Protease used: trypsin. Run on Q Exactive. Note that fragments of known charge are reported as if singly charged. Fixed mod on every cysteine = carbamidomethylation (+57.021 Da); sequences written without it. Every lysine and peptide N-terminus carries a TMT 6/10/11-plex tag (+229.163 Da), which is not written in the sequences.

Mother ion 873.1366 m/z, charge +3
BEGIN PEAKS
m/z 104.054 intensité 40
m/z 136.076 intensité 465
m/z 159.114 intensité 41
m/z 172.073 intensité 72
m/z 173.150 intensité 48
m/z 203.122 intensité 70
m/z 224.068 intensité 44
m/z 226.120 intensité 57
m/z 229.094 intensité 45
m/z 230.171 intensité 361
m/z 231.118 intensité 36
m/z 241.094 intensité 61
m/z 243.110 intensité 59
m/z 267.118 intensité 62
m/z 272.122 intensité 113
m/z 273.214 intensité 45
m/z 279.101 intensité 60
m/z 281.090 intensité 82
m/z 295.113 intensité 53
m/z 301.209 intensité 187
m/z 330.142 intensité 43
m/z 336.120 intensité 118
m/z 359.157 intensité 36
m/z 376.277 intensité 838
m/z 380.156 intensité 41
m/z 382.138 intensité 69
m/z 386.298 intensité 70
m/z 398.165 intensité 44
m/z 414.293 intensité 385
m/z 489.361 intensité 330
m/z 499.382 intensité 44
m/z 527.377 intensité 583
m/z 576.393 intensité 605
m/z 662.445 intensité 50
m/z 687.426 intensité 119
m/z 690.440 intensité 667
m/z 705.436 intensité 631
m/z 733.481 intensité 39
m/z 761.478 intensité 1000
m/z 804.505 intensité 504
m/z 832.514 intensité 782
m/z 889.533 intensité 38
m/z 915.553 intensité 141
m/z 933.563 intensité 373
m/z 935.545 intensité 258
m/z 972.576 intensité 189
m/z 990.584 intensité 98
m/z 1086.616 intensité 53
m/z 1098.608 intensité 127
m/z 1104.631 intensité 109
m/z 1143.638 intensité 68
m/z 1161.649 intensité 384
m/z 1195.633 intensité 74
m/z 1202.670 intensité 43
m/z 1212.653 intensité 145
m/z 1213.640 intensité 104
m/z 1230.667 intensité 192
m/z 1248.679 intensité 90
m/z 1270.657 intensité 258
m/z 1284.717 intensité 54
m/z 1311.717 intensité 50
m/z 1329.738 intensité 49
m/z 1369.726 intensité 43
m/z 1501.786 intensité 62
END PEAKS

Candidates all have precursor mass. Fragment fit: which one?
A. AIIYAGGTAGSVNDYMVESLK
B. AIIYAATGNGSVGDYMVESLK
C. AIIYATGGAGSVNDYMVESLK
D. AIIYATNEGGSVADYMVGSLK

(B)
b and y ions matched to peaks: 14 for A, 21 for B, 14 for C and 10 for D.

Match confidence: 0.99
Ion assignments:
- 104.05: imm M
- 136.08: imm Y
- 172.07: int. GN
- 203.12: int. MV-CO
- 229.09: int. GNG
- 230.17: tag ion
- 231.12: int. MV
- 267.12: int. YM-CO
- 272.12: int. VGD
- 273.21: a1
- 279.10: int. DY
- 295.11: int. YM
- 301.21: b1
- 330.14: int. TGNG
- 336.12: int. GDY
- 359.16: int. SVGD
- 376.28: y1
- 386.30: a2
- 414.29: b2
- 489.36: y2
- 499.38: a3
- 527.38: b3
- 576.39: y3
- 662.45: a4
- 687.43: y4-H2O
- 690.44: b4
- 705.44: y4
- 733.48: a5
- 761.48: b5
- 804.51: y5
- 832.51: b6
- 915.55: b7-H2O
- 933.56: b7
- 935.55: y6
- 972.58: b8-H2O
- 990.58: b8
- 1086.62: b9-H2O
- 1098.61: y7
- 1104.63: b9
- 1143.64: b10-H2O
- 1161.65: b10
- 1195.63: y8-H2O
- 1213.64: y8
- 1230.67: b11-H2O
- 1248.68: b11
- 1270.66: y9
- 1329.74: b12-H2O
- 1369.73: y10
- 1501.79: b14-H2O